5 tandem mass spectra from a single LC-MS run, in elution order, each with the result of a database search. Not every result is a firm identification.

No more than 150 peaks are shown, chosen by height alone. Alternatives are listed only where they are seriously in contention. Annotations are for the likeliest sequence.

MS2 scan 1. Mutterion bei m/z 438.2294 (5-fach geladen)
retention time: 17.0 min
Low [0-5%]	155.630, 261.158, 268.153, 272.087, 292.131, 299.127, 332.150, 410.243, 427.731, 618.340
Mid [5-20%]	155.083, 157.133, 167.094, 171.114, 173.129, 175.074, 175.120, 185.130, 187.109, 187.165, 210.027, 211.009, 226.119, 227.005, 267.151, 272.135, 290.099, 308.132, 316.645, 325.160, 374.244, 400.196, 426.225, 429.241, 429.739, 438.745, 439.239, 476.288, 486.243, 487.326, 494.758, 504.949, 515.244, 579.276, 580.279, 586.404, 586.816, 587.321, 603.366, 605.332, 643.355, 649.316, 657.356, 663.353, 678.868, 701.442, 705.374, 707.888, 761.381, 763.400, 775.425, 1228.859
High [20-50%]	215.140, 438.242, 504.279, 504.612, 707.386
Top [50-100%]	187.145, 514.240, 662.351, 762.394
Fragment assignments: 226.119 -> internal-PGA; 272.135 -> b2; 400.196 -> b3; 410.243 -> internal-PGAIA; 426.225 -> y7(2+); 429.241 -> y11(3+); 486.243 -> y8-17(2+); 494.758 -> y8(2+); 504.279 -> y14(3+); 504.612 -> y14(3+) iso1; 504.949 -> y14(3+) iso2; 514.240 -> b4; 515.244 -> b4 iso1; 586.816 -> y10(2+); 587.321 -> y10(2+) iso1; 643.355 -> y11(2+); 657.356 -> y6; 678.868 -> y12(2+); 707.386 -> y13(2+); 707.888 -> y13(2+) iso1
Rank 1: RDQNYPGAIAIHH[Carbamidomethyl]PNVAEK (likely, 65%) / RDQNYPGAIAIH[Carbamidomethyl]HPNVAEK (long shot, 10%)

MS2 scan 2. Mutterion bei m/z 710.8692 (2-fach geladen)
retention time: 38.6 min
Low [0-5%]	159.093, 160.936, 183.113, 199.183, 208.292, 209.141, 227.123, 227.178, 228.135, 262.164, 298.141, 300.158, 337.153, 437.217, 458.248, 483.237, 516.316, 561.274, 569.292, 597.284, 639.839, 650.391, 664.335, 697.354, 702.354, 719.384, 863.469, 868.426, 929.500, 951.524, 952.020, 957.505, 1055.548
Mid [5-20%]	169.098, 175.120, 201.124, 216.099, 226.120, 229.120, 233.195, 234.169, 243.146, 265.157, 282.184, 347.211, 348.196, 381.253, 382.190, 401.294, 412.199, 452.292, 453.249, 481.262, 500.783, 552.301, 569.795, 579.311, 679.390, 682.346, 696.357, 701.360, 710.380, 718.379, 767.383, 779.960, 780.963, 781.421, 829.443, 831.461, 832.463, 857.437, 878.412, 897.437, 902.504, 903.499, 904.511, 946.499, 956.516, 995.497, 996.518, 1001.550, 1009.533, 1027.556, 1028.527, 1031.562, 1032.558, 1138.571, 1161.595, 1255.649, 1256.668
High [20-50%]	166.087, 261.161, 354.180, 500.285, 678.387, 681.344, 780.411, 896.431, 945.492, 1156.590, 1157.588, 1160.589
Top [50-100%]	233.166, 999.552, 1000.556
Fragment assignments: 166.087 -> y1; 233.166 -> a2; 234.169 -> a2 iso1; 243.146 -> b2-18; 261.161 -> b2; 262.164 -> b2 iso1; 265.157 -> y2; 300.158 -> internal-VAE; 348.196 -> b3; 382.190 -> internal-PFH; 437.217 -> internal-HVAE; 458.248 -> b4-18; 481.262 -> internal-PFHV; 552.301 -> internal-PFHVA; 569.795 -> b10-18(2+); 681.344 -> internal-PFHVAE; 682.346 -> internal-PFHVAE iso1; 701.360 -> y6; 702.354 -> p-17(2+); 829.443 -> a7; 857.437 -> b7; 945.492 -> y8; 946.499 -> y8 iso1; 956.516 -> b8; 999.552 -> a9; 1000.556 -> a9 iso1; 1009.533 -> b9-18; 1027.556 -> b9; 1055.548 -> y9-18; 1138.571 -> b10-18; 1156.590 -> b10; 1157.588 -> b10 iso1; 1160.589 -> y10; 1161.595 -> y10 iso1; 1255.649 -> b11; 1256.668 -> y11-17
Rank 1: FLSQPFHVAEVF (near certain, 99%)

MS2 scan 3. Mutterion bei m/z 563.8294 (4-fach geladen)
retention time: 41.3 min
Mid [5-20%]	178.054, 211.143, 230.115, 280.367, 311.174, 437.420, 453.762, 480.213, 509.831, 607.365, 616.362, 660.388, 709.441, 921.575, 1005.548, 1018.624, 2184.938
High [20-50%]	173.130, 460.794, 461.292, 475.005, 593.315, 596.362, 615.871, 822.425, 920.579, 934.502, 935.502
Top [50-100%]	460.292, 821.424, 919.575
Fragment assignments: 230.115 -> internal-QT; 460.292 -> y8(2+); 460.794 -> y8(2+) iso1; 461.292 -> internal-PLLH; 480.213 -> b4; 509.831 -> y9(2+); 593.315 -> b5; 596.362 -> y5; 615.871 -> y11-17(2+); 660.388 -> internal-PLLHQA; 709.441 -> y6; 821.424 -> b7; 822.425 -> b7 iso1; 919.575 -> y8; 920.579 -> y8 iso1; 921.575 -> y8 iso2; 934.502 -> b8; 935.502 -> b8 iso1; 1005.548 -> b9; 1018.624 -> y9
Rank 1: N[Deamidated]NIHIIDLAQTVPLLHQALK (toss-up, 50%) / NN[Deamidated]IHIIDLAQTVPLLHQALK (toss-up, 40%)

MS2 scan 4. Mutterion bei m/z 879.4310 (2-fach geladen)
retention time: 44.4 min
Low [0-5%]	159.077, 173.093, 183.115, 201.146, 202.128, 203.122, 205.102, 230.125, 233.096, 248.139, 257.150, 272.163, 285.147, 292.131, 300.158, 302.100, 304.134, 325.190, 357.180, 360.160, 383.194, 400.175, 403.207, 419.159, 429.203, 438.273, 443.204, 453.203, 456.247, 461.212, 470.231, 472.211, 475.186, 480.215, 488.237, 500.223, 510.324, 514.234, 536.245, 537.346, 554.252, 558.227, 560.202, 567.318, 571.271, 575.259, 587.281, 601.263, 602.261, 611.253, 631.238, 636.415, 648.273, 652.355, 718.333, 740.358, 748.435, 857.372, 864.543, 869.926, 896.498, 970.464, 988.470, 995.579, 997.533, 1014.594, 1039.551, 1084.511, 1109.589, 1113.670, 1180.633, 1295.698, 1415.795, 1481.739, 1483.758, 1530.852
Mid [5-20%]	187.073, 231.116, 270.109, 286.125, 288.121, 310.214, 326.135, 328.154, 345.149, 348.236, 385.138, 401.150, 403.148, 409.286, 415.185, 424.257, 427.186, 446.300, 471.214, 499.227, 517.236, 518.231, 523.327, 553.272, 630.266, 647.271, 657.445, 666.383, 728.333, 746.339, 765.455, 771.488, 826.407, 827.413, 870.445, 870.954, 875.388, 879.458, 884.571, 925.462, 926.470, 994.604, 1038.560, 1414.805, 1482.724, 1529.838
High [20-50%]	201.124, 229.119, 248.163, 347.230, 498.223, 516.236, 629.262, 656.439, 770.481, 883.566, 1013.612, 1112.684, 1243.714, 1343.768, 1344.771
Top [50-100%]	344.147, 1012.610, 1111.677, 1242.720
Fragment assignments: 248.139 -> a2; 560.202 -> b5-17; 631.238 -> b6-17; 826.407 -> y7; 827.413 -> y7 iso1; 869.926 -> p-18(2+); 925.462 -> y8; 926.470 -> y8 iso1; 970.464 -> b10-18; 988.470 -> b10; 1038.560 -> y9; 1109.589 -> y10; 1180.633 -> y11; 1481.739 -> y14
Rank 1: QFGEDAAIVGGFGWFR as its M+1 isotope (toss-up, 45%)

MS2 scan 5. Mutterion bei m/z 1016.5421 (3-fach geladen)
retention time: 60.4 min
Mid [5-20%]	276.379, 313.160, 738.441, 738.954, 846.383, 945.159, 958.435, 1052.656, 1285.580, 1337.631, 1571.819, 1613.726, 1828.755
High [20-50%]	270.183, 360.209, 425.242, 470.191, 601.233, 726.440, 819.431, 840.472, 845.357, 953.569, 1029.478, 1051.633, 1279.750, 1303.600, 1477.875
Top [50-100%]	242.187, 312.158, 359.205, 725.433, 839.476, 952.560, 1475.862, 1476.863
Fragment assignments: 270.183 -> internal-LGV; 312.158 -> internal-PVD; 313.160 -> internal-PVD iso1; 359.205 -> y3; 360.209 -> y3 iso1; 425.242 -> internal-PVDI; 470.191 -> internal-PQED; 601.233 -> internal-PQEDM; 725.433 -> y7; 726.440 -> y7 iso1; 738.441 -> y14(2+); 839.476 -> y8; 840.472 -> y8 iso1; 952.560 -> y9; 953.569 -> y9 iso1; 1051.633 -> y10; 1279.750 -> y12; 1475.862 -> y14; 1476.863 -> y14 iso1; 1477.875 -> y14 iso2
Rank 1: IVPQEDMPFLEDGTPVDIVLNPLGVPSR (very likely, 90%)

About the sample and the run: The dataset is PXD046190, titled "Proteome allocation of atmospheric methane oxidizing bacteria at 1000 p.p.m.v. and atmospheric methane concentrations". The study covers Methylocystis rosea SV97 and Methylocapsa palsarum. Experimental condition: strain: MG08; material: cells from filter culture. enzyme=trypsin. Fragmentation: HCD; instrument: Orbitrap Exploris 480.